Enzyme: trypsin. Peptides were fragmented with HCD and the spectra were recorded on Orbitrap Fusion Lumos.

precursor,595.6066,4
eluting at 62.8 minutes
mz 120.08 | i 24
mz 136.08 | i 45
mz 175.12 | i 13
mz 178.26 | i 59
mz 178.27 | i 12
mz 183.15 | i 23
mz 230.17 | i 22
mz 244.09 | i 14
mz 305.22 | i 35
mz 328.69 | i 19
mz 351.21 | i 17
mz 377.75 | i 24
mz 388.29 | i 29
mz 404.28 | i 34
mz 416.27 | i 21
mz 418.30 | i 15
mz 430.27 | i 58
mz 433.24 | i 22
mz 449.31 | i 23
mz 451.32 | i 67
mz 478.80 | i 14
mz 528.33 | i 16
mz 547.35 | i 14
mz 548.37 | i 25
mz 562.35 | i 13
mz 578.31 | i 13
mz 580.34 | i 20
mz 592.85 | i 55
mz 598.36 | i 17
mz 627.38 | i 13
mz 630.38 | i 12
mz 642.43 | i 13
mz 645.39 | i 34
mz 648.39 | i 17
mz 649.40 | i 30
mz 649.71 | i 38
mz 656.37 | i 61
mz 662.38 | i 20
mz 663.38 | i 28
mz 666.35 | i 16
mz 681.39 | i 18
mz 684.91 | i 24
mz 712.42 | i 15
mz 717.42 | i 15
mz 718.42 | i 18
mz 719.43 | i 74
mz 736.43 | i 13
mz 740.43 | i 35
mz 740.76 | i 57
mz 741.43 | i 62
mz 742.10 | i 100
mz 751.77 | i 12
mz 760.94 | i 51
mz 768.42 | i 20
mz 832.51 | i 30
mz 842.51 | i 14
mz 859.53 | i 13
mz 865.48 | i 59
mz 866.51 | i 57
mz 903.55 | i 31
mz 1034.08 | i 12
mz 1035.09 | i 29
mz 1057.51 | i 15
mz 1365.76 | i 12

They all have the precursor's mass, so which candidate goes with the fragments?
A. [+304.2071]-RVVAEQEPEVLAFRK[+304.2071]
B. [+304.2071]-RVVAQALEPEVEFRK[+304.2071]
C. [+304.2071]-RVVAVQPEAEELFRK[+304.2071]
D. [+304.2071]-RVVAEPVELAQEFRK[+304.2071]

Answer: D
Matches among the b and y ions: 5 for A, 2 for B, 3 for C and 12 for D.

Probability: 98%
Explained peaks: 451.32 is y1 +K[+304.2071] | 377.75 is y3 2+ +FR | 598.36 is y7 2+ | 712.42 is y9 2+ +VE | 760.94 is y10 2+ +P | 859.53 is b5 | 430.27 is b5 2+ | 478.80 is b6 2+ +P | 528.33 is b7 2+ +V | 592.85 is b8 2+ +E | 649.40 is b9 2+ +L | 684.91 is b10 2+ +A | 866.51 is y4-NH3 | 642.43 is b3-NH3 | 842.51 is b5-NH3 | 740.43 is b11-NH3 2+ | 120.08 is F immonium | 305.22 is cleaved tag